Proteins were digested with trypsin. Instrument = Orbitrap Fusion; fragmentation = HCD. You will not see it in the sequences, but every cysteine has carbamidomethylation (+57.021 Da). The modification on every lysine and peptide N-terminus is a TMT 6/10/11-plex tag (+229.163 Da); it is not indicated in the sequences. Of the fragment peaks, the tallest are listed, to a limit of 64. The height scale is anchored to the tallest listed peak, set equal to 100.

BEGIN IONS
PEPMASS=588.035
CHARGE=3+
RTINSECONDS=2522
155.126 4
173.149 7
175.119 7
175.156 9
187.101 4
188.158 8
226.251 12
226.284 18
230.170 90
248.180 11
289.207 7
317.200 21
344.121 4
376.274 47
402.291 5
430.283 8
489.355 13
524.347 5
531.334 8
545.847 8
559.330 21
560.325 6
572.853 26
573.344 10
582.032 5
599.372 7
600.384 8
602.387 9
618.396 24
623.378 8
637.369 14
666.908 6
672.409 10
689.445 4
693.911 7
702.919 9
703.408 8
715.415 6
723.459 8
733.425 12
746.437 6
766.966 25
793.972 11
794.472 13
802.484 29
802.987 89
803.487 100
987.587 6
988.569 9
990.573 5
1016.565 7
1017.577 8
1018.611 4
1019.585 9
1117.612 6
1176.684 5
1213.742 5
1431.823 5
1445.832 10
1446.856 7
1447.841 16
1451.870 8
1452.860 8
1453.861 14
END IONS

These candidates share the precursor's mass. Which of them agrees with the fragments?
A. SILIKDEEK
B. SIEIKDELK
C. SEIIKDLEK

B - SIEIKDELK.

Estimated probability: 0.99
Ion assignments:
376.274 → y1
489.355 → y2
618.396 → y3
733.425 → y4
545.847 → y5²⁺
602.387 → y6²⁺
666.908 → y7²⁺
723.459 → y8²⁺
317.200 → b1
430.283 → b2
559.330 → b3
672.409 → b4
572.853 → b6²⁺
637.369 → b7²⁺
693.911 → b8²⁺
600.384 → y3-H2O
715.415 → y4-H2O
289.207 → a1
402.291 → a2
531.334 → a3
582.032 → p-H2O³⁺
230.170 → cleaved tag